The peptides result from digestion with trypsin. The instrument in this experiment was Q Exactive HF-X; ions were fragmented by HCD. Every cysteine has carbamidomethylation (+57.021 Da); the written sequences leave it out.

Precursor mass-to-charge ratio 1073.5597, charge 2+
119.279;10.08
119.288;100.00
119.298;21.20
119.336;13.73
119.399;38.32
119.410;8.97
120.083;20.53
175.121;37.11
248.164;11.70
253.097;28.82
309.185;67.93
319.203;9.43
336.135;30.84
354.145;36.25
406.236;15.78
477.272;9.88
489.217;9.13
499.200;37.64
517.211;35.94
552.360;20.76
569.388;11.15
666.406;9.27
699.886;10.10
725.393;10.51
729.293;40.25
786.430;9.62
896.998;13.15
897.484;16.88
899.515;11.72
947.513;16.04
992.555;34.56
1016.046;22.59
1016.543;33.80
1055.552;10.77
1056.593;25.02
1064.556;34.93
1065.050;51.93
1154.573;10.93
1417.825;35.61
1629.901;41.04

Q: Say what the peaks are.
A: {"y2 +TK": 248.164, "y3 +A": 319.203, "y4 +S": 406.236, "y5 +A": 477.272, "y7 +FT": 725.393, "y10 +PAV": 992.555, "y14": 1417.825, "y16 +PD": 1629.901, "y17^2 +Y": 896.998, "y18^2 +T": 947.513, "y19^2 +H": 1016.046, "b2 +DH": 253.097, "b3 +T": 354.145, "b4 +Y": 517.211, "b6 +PD": 729.293, "b10": 1154.573, "b3-H2O": 336.135, "b4-H2O": 499.200, "a4": 489.217, "parent-H2O^2": 1064.556, "parent-NH3^2": 1065.050, "imm F": 120.083, "y19^2 iso1": 1016.543}

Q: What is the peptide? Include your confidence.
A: DHTYPDPTKVPAVFTASATK
Confidence: 99%
Could also be: -

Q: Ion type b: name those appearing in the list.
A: b2, b3, b4, b6 and b10.

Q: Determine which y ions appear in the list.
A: y2, y3, y4, y5, y7, y10, y14, y16, y17, y18 and y19.

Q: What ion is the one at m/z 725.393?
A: The ion y7 accounts for m/z 725.393: the last 7 residues (FTASATK), charge 1+.

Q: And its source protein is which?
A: D-alanine aminotransferase (dat, A0AAW9K5R7, Carnobacterium maltaromaticum), residues 100 to 119.